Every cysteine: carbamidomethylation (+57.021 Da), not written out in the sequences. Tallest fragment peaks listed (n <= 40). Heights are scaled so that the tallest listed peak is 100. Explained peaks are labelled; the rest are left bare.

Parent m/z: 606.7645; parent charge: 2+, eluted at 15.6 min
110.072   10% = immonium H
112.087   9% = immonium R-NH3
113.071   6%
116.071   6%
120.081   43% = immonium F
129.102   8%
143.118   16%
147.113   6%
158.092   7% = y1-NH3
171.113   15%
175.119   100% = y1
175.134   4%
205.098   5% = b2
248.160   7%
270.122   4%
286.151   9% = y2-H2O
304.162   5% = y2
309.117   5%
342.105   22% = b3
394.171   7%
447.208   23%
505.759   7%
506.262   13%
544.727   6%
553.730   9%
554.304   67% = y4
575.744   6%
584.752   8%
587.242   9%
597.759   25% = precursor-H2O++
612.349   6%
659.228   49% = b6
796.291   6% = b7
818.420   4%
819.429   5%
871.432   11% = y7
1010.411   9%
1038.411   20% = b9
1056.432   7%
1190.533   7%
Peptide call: FGDTTDHIER and a sodium ion in place of a proton (+21.982 Da), position not fixed by the fragments
Chance of being right: 90%
Protein match: Hemopexin (hpxa, A0A1S3PQV6); Location: 247-256; Taxon: Salmo salar

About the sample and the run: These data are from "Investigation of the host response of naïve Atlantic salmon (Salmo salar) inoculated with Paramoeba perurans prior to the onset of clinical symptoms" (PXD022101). The specimen is from Salmo salar. Naive Atlantic salmon were challenged with the amoeba Paramoeba perurans, the cause of amoebic gill disease, and gill and serum were sampled from unchallenged controls and at 2, 3, 4, 7, 9, 11 and 14 days post-inoculation (four fish per timepoint). Label-free proteomics compared each timepoint with naive controls to characterise the early host immune response. This deposit holds serum runs only. Conditions of this sample: material: blood serum. The digest was prepared with trypsin. Fragmentation was carried out by HCD, with Q Exactive as the instrument.